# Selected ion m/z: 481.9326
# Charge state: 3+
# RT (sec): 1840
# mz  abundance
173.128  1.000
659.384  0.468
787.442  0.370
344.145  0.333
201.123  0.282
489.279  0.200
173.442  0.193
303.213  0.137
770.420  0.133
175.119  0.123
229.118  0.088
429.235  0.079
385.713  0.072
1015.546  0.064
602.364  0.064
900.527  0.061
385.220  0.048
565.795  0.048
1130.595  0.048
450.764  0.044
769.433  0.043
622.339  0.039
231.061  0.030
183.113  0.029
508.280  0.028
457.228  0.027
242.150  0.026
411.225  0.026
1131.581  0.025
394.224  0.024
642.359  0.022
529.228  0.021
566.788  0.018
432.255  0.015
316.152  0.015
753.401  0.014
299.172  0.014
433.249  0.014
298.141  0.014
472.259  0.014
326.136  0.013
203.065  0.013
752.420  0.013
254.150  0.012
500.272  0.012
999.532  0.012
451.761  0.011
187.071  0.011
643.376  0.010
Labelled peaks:
y1	175.119
y2	303.213
y3	432.255
y4	489.279
y5	602.364
y6	659.384
y7	787.442
y7++	394.224
y8	900.527
y8++	450.764
y9	1015.546
y9++	508.280
y10++	565.795
y11++	622.339
b2	201.123
b4	429.235
y6-NH3	642.359
y7-H2O	769.433
y7-NH3	770.420
y7-H2O++	385.220
y7-NH3++	385.713
b2-H2O	183.113
b4-H2O	411.225
a2	173.128
internal GE	187.071
internal DD-CO	203.065
internal LD	229.118
internal DD	231.061
internal IQ	242.150
internal IQG	299.172
internal LDD	344.145
internal ILDD	457.228
Top hit: SILDDIQGIGEKR - 99%
Elemental formula: C61H106N18O22
Calculated mass: 1442.7729 Da
Intensity explained: 90%
Backbone bonds with an ion: 11 of 12
Source protein: UvrABC system protein C (uvrC, Q180Q8)
Residues: 548-560
Observed mass: 1442.776 Da
Order taken from the database: S1-I2

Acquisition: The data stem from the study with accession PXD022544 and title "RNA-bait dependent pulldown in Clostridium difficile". The sample was taken from Clostridioides difficile 630. Sample details: strain: 630; material: cell lysate; extract: RNA-bait pull-down eluate (streptavidin beads). The digestion used trypsin. Which instrument and fragmentation? Orbitrap Fusion and HCD.